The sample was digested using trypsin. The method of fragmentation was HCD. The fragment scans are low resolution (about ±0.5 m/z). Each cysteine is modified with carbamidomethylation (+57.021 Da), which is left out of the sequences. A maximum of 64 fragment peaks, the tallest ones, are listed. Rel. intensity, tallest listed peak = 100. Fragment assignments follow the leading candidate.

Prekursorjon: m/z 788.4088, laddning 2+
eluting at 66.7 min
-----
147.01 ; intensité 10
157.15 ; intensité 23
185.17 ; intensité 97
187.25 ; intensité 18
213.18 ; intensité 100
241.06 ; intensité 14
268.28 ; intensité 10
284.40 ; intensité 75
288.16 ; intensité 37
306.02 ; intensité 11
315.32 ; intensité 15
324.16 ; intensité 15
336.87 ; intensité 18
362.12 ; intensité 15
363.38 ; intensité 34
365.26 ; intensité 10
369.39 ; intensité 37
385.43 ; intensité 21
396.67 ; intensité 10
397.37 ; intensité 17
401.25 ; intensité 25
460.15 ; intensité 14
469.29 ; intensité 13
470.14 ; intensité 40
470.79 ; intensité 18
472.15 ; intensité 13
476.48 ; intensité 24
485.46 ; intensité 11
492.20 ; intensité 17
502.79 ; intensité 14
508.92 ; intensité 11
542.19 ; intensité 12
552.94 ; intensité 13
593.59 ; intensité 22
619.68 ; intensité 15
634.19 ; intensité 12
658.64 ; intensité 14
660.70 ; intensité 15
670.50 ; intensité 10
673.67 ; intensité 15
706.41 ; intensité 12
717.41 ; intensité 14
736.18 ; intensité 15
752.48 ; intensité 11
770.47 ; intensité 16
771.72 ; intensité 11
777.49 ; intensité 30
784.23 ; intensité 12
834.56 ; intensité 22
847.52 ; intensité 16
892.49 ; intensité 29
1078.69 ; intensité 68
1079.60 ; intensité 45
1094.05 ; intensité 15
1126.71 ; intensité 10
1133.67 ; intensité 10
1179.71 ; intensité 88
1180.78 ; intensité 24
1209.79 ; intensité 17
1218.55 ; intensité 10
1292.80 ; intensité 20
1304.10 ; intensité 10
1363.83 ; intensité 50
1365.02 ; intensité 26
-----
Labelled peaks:
363.38 y3+
706.41 y6+
777.49 y7+
892.49 y8+
1078.69 y10+
1179.71 y11+
1292.80 y12+
1363.83 y13+
213.18 b2+
284.40 b3+
397.37 b4+
369.39 a4+
1079.60 y10+ isotope
1180.78 y11+ isotope
1365.02 y13+ isotope
Best candidate: LVAITGEDALTETDK
How sure: very strong, 99%
Mods: none
Chemical formula: C67H114N16O27
Calculated monoisotopic mass: 1574.8039 Da
Error: -0.6 ppm
Share of listed intensity explained: 44%
Protein: V-type ATP synthase beta chain (atpB, Q9RWG7)
Protein positions: 388-402
Species: Deinococcus radiodurans
Neutral mass: 1574.803 Da